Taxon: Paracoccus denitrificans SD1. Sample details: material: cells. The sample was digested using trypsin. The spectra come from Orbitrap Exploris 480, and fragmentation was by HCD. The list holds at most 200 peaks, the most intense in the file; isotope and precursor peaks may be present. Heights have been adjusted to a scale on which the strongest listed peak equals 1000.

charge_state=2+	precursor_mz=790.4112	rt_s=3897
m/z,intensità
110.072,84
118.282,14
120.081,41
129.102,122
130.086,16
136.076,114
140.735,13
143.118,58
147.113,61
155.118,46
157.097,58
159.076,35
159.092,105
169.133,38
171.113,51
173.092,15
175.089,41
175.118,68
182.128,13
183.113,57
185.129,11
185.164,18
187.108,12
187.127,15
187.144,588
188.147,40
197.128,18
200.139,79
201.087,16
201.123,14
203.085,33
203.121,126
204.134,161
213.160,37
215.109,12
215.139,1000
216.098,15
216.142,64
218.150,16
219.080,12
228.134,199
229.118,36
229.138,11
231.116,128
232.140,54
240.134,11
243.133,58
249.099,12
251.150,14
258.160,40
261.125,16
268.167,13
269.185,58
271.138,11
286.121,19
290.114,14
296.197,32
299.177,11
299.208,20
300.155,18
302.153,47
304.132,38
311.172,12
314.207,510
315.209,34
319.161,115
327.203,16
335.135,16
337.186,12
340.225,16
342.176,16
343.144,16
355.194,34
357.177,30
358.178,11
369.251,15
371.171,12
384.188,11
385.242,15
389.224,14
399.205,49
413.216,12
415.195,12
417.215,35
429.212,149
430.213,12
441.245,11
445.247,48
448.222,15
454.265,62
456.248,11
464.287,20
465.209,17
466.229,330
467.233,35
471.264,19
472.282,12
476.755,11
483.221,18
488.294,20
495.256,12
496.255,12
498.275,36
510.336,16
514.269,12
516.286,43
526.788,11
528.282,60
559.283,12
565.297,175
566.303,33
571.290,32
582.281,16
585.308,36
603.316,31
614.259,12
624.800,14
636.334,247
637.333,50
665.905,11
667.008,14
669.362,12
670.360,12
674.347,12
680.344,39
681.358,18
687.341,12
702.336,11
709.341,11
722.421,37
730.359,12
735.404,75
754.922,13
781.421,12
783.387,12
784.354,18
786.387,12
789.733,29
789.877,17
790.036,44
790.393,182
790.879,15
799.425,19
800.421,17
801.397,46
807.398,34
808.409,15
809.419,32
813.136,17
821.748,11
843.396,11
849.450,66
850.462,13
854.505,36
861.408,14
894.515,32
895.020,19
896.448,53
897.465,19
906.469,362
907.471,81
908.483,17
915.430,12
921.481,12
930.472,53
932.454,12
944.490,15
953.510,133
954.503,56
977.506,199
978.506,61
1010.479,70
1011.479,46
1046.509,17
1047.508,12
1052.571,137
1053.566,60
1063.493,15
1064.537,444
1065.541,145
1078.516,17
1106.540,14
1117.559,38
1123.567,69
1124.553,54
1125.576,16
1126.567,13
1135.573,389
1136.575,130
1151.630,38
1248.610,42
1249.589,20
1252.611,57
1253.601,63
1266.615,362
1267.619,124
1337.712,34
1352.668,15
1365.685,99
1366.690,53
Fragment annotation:
y1	147.113
y2	204.134
y3	319.161
y4	466.229
y5	565.297
y6	636.334
y7	735.404
y8	849.450
y9	906.469
y10	977.506
y11	1064.537
y12	1135.573
y13	1266.615
y14	1365.685
b2	215.139
b3	314.207
b4	445.247
b5	516.286
b6	603.316
b10	944.490
y1-H2O	129.102
y1-NH3	130.086
y2-NH3	187.108
y4-H2O	448.222
y12-H2O	1117.559
y12-H2O²⁺	559.283
y13-H2O	1248.610
y13-NH3	1249.589
y13-H2O²⁺	624.800
b2-H2O	197.128
b3-H2O	296.197
b5-H2O	498.275
b6-H2O	585.308
a2	187.144
a5	488.294
internal VA-CO	143.118
internal AS	159.076
internal VA	171.113
internal MA-CO	175.089
internal LV-CO	185.164
internal MA	203.085
internal VM-CO	203.121
internal LV	213.160
internal SAG	216.098
internal VM	231.116
internal GNV	271.138
internal MAS	290.114
internal VMA	302.153
internal AGNV	342.176
immonium F	120.081
a2 isotope	188.147
b2 isotope	216.142
b3 isotope	315.209
y4 isotope	467.233
y5 isotope	566.303
y6 isotope	637.333
y9 isotope	907.471
y10 isotope	978.506
y11 isotope	1065.541
y12 isotope	1136.575
y13 isotope	1267.619
y14 isotope	1366.690
Peptide candidates:
1. TLVMASAGNVAVFDGK - 99%
Modified residues: none
Chemical formula: C69H114N18O22S
Precursor mass error: +0.2 ppm
From protein: Outer membrane lipoprotein carrier protein LolA (Pden_2669, A1B5G2)
Location: 75-90